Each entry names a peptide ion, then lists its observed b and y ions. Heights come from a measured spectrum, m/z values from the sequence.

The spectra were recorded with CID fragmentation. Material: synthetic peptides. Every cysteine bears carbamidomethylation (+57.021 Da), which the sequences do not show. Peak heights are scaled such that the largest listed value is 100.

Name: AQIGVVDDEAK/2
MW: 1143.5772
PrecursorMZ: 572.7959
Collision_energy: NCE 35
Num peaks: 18
200.1030 30 b2
218.1499 2 y2
313.1870 19 b3
347.1925 2 y3
370.2085 5 b4
462.2195 5 y4
469.2769 24 b5
473.2480 13 y9++
537.2773 3 y10++
577.2464 3 y5
676.3148 60 y6
683.3723 3 b7
775.3832 14 y7
798.3992 2 b8
832.4047 100 y8
927.4418 4 b9
945.4888 90 y9
998.4789 2 b10

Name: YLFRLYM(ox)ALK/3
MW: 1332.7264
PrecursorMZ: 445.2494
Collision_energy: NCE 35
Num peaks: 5
277.1547 8 b2
424.2231 3 b3
455.7626 2 y7++
529.2968 100 y8++
585.8388 16 y9++

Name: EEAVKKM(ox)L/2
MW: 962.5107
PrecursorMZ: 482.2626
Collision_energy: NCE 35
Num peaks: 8
353.2200 71 y6++
407.2323 29 y3
416.7153 100 b7++
417.7413 43 y7++
535.3272 29 y4
634.3956 14 y5
685.3879 14 b6
705.4327 57 y6

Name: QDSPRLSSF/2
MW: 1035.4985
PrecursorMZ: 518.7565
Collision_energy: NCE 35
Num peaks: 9
166.0863 60 y1
244.0928 40 b2
253.1183 100 y2
353.6978 80 y6++
397.2138 20 y7++
436.2170 40 b8++
453.2344 20 y4
706.3882 80 y6
793.4203 100 y7

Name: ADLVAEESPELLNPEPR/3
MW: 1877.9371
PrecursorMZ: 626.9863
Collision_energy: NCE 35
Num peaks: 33
187.0713 2 b2
201.1108 2 y3++
249.6372 9 y4++
272.1717 16 y2
300.1554 18 b3
306.6586 11 y5++
363.2007 2 y6++
399.2238 18 b4
401.2143 4 y3
470.2609 13 b5
484.2640 5 y8++
498.2671 74 y4
532.7904 3 y9++
576.3064 10 y10++
599.3035 21 b6
612.3100 49 y5
640.8277 4 y11++
705.3490 19 y12++
725.3940 9 y6
728.3461 3 b7
740.8676 100 y13++
790.4017 44 y14++
815.3781 3 b8
838.4781 12 y7
846.9438 23 y15++
904.4573 3 y16++
912.4309 2 b9
967.5208 3 y8
1041.4735 2 b10
1064.5735 2 y9
1154.5576 4 b11
1267.6416 3 b12
1381.6846 3 b13

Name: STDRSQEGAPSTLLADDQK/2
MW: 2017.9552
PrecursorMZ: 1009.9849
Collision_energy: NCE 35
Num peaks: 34
390.1983 11 y3
460.2150 3 b4
505.2253 10 y4
547.2471 2 b5
558.7495 2 b11++
576.2624 19 y5
675.3057 8 b6
689.3464 18 y6
722.3574 2 b14++
802.4305 10 y7
804.3483 30 b7
858.4316 44 y16++
861.3697 10 b8
872.9028 2 b17++
903.4782 8 y8
915.9451 6 y17++
932.4068 100 b9
936.9321 4 b18++
966.4689 1 y18++
990.5102 3 y9
1029.4596 3 b10
1087.5630 67 y10
1116.4916 8 b11
1158.6001 6 y11
1215.6216 26 y12
1217.5393 11 b12
1330.6233 27 b13
1344.6642 6 y13
1443.7074 35 b14
1514.7445 20 b15
1559.7548 3 y15
1629.7715 29 b16
1744.7985 70 b17
1872.8569 3 b18

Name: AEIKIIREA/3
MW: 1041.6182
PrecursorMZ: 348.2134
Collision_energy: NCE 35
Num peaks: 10
201.0870 15 b2
301.1870 2 y5++
365.2345 5 y6++
375.1987 3 y3
421.7766 100 y7++
442.2660 1 b4
477.2926 9 b8++
486.2979 13 y8++
488.2827 4 y4
601.3668 5 y5

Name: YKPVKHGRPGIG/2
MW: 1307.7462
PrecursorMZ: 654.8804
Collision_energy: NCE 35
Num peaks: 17
292.1656 4 b2
343.1976 2 y4
347.1932 5 y7++
411.2407 3 y8++
460.7749 1 y9++
499.2987 2 y5
509.3012 100 y10++
556.3202 14 y6
573.3488 3 y11++
616.3817 11 b5
617.3644 6 b11++
693.3791 37 y7
753.4406 1 b6
821.4741 7 y8
920.5425 2 y9
966.5632 4 b8
1017.5952 28 y10

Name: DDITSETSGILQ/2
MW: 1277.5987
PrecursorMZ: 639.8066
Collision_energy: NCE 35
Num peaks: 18
231.0612 1 b2
260.1605 29 y2
344.1452 8 b3
373.2445 2 y3
430.2660 10 y4
445.1929 18 b4
517.2980 39 y5
532.2249 8 b5
618.3457 100 y6
661.2675 47 b6
747.3883 18 y7
762.3152 28 b7
834.4203 30 y8
849.3472 14 b8
906.3687 5 b9
935.4680 27 y9
1019.4528 49 b10
1132.5369 66 b11

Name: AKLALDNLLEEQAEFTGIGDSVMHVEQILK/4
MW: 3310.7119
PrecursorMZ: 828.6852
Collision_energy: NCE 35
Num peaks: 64
384.2605 1 b4
476.7949 1 b9++
490.2658 2 y13+++
497.3446 3 b5
499.2786 1 y8++
501.3395 1 y4
541.3162 3 b10++
542.9555 2 y15+++
548.8128 2 y9++
592.3288 7 y10++
605.8375 4 b11++
612.3715 4 b6
630.3821 1 y5
634.9925 1 y17+++
649.8423 7 y11++
658.6716 1 y18+++
669.8668 15 b12++
678.3530 28 y12++
701.3577 5 y19+++
705.3854 20 b13++
726.4145 3 b7
729.4505 3 y6
734.8951 19 y13++
744.3719 4 y20+++
763.4058 71 y14++
769.9067 8 b14++
787.3861 5 y21+++
813.9296 50 y15++
839.4985 5 b8
843.4409 4 b15++
861.7635 1 b24+++
862.7755 2 y23+++
866.5094 4 y7
887.4638 72 y16++
893.9647 14 b16++
894.7863 4 b25+++
900.7898 2 y24+++
922.4755 5 b17++
937.8005 4 b26+++
939.1321 2 y25+++
952.5826 100 b9
976.8268 3 y26+++
979.0175 10 b18++
980.4867 4 b27+++
987.5037 67 y18++
997.5499 3 y8
1000.5059 4 y27+++
1007.5282 7 b19++
1038.2006 4 y28+++
1051.5330 19 y19++
1055.8761 2 b29+++
1065.0416 3 b20++
1080.8989 2 y29+++
1081.6252 12 b10
1096.6183 2 y9
1108.5577 4 b21++
1116.0543 12 y20++
1180.5756 15 y21++
1183.6504 2 y10
1210.6677 5 b11
1237.1176 1 y22++
1298.6772 1 y11
1338.7263 3 b12
1409.7634 1 b13

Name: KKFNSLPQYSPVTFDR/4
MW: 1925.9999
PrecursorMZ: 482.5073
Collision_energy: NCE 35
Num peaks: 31
175.1190 2 y1
219.1108 2 y3++
269.6346 5 y4++
290.1459 2 y2
315.1835 1 b8+++
359.7159 6 b6++
367.6952 47 y6++
369.5380 10 b9+++
398.5486 100 b10+++
404.2656 1 b3
411.2112 8 y7++
430.8995 11 b11+++
437.2143 12 y3
463.9224 18 b12+++
472.2716 18 b8++
497.6049 15 b13+++
518.3085 1 b4
538.2620 34 y4
546.6277 2 b14+++
553.8033 34 b9++
584.9700 2 b15+++
597.3193 46 b10++
600.3090 2 y15+++
605.3406 5 b5
637.3304 25 y5
645.8457 22 b11++
695.3799 23 b12++
718.4246 4 b6
734.3832 40 y6
745.9037 3 b13++
821.4152 1 y7